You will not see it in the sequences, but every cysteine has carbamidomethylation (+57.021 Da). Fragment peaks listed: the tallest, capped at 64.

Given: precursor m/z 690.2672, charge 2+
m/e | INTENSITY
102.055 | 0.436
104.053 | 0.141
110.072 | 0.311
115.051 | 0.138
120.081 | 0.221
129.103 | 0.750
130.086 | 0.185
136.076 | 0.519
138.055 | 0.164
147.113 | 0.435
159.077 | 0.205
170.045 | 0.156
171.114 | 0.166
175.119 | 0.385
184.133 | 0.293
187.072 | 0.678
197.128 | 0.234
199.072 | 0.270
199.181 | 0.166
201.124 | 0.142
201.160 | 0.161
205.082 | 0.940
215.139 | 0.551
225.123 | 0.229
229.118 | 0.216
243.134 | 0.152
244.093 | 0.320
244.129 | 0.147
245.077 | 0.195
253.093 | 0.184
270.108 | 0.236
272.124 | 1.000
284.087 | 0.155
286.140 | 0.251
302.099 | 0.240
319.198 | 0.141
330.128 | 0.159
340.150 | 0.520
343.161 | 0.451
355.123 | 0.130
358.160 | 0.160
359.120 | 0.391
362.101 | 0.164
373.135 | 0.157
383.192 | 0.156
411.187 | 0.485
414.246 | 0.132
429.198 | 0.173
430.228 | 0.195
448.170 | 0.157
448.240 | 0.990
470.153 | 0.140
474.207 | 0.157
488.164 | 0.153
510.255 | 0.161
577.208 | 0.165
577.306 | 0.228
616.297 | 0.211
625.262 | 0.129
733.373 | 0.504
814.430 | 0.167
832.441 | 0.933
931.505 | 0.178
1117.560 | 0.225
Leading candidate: GDVAMDDVEGGEDA [90%]
Theoretical neutral mass: 1378.5195 Da; Precursor error: +0.3 ppm; Intensity explained: 32%; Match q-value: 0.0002
Fragment annotation:
- 205.082: y2
- 448.170: y5
- 577.208: y6
- 272.124: b3
- 343.161: b4
- 474.207: b5
- 187.072: y2-H2O
- 373.135: y4-H2O
- 244.129: a3
- 244.093: int EGG
- 284.087: int GED-H2O
- 286.140: int DVA
- 302.099: int GED
- 330.128: int DDV
- 359.120: int GGED
- 362.101: int MDD
- 102.055: Imm-E
- 104.053: Imm-M

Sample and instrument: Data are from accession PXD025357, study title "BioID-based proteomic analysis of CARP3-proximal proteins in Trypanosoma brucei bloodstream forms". The origin of the sample is Trypanosoma brucei. Sample details: material: cells; time: bloodstream form. Digestion was done with trypsin. Instrument = Q Exactive. Fragments with a clear isotope pattern were recalculated as singly charged ions.